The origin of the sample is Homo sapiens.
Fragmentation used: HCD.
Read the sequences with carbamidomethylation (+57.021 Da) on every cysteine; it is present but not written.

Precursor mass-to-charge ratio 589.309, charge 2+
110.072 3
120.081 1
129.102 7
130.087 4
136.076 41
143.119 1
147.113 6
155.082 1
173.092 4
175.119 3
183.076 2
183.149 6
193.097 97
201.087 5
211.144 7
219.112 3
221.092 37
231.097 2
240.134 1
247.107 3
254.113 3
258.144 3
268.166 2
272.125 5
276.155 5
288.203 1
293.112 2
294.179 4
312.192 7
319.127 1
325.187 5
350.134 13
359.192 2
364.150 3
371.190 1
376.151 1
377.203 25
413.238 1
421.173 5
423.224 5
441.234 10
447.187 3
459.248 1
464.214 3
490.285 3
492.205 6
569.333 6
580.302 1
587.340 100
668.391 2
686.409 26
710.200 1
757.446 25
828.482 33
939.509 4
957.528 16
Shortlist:
* GYEAAVPITEK (0.99)
Chemical formula: C53H84N12O18
Calculated mass: 1176.6027 Da
Protein's organism: Homo sapiens
Stretches of unproven order: G1-Y2
Interpreted peaks:
- y(1)-H2O, 129.102
- y(1)-NH3, 130.087
- imm Y, 136.076
- y(1), 147.113
- EA-CO internal, 173.092
- EA-H2O internal, 183.076
- PI-CO internal, 183.149
- a(2), 193.097
- EA internal, 201.087
- PI internal, 211.144
- b(2), 221.092
- TE internal, 231.097
- EAA-H2O internal, 254.113
- y(2)-H2O, 258.144
- AVP internal, 268.166
- EAA internal, 272.125
- y(2), 276.155
- YE internal, 293.112
- PIT-H2O internal, 294.179
- PIT internal, 312.192
- b(3), 350.134
- y(3)-H2O, 359.192
- YEA internal, 364.150
- EAAV internal, 371.190
- y(3), 377.203
- b(4), 421.173
- PITE internal, 441.234
- a(5), 464.214
- y(4), 490.285
- b(5), 492.205
- y(5)-H2O, 569.333
- precursor-H2O²⁺, 580.302
- y(5), 587.340
- y(6)-H2O, 668.391
- y(6), 686.409
- y(7), 757.446
- y(8), 828.482
- y(9)-H2O, 939.509
- y(9), 957.528